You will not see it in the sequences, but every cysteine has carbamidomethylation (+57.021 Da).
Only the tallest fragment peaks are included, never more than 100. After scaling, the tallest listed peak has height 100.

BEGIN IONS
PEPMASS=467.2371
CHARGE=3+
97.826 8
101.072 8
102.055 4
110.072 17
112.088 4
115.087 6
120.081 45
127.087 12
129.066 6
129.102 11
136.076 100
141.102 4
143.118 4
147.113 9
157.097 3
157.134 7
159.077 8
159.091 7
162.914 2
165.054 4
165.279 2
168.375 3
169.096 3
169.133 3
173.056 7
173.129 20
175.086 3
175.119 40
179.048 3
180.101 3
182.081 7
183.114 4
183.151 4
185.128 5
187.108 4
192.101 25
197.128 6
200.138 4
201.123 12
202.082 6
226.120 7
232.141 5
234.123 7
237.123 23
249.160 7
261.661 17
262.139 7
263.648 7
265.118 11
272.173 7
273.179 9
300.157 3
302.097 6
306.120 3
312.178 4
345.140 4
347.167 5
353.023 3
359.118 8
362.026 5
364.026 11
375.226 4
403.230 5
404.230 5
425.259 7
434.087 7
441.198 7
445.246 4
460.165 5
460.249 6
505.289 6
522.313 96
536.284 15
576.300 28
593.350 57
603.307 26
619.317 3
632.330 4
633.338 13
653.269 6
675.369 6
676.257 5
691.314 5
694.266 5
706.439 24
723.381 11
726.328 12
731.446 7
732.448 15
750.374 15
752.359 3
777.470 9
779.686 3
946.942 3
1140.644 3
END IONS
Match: YTGADDALAPLHR
Estimated confidence: 99%
Elemental formula: C61H94N18O20; Matched intensity: 48%; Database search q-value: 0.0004; Precursor neutral mass: 1398.689 Da; Order not fixed by the main ion series: Y1-T2, G3-D6
Peak annotations: {"101.072": "internal-GA-CO", "110.072": "immonium H", "112.088": "immonium R-NH3", "129.066": "internal-GA", "136.076": "immonium Y", "141.102": "internal-AP-CO", "157.134": "internal-AL-CO", "159.077": "internal-TG", "169.096": "internal-AP", "175.119": "y1", "185.128": "internal-AL", "237.123": "a2", "261.661": "y4^2", "265.118": "b2", "300.157": "internal-DAL", "302.097": "internal-ADD", "312.178": "y2", "345.140": "internal-TGAD", "359.118": "internal-GADD", "425.259": "y3", "505.289": "y4-NH3", "522.313": "y4", "593.350": "y5", "676.257": "b7-H2O", "694.266": "b7", "706.439": "y6", "777.470": "y7"}

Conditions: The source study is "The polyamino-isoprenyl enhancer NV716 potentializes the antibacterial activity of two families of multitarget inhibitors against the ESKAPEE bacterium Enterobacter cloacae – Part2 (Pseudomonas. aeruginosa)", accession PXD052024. The sample under study is from Pseudomonas aeruginosa BWHPSA046. Experimental condition: strain: PAO1; material: total cell lysate; extract: streptavidin enrichment of desthiobiotin-clicked proteins. The proteins underwent trypsin digestion. Instrument of acquisition: Q Exactive Plus. Multiply charged fragments may be listed at their singly charged m/z, since the data were charge-deconvoluted.